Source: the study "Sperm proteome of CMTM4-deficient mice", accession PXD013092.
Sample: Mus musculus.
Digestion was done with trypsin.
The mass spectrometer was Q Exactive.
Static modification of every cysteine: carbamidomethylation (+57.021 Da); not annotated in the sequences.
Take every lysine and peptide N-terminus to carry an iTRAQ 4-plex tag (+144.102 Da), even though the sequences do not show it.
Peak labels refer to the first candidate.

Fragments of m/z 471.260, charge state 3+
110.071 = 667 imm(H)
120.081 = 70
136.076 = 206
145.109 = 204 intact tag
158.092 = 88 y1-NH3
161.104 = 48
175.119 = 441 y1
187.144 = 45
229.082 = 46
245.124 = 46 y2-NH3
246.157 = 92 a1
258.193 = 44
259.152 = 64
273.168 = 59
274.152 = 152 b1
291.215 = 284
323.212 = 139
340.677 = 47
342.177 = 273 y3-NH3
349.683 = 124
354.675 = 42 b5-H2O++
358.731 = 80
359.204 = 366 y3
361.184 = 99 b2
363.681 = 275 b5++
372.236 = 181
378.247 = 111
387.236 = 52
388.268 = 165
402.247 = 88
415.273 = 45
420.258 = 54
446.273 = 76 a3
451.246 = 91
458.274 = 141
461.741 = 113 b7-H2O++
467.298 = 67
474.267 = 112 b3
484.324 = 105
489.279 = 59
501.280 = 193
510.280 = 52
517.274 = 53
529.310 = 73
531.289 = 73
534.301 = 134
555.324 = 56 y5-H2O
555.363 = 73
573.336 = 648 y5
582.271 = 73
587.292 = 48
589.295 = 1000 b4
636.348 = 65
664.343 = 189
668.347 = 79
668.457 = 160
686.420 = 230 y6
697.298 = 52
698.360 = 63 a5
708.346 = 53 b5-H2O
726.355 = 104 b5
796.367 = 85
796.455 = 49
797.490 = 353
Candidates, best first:
  ESIDHLTIPSR (secure)
Monoisotopic mass: 1410.7589 Da
Matched intensity: 55%
From protein: Isoleucine--tRNA ligase, cytoplasmic (Iars1, Q8BU30)
Species: Mus musculus
Precursor neutral mass: 1410.758 Da
Residues the ladder does not order: T7-I8, P9-S10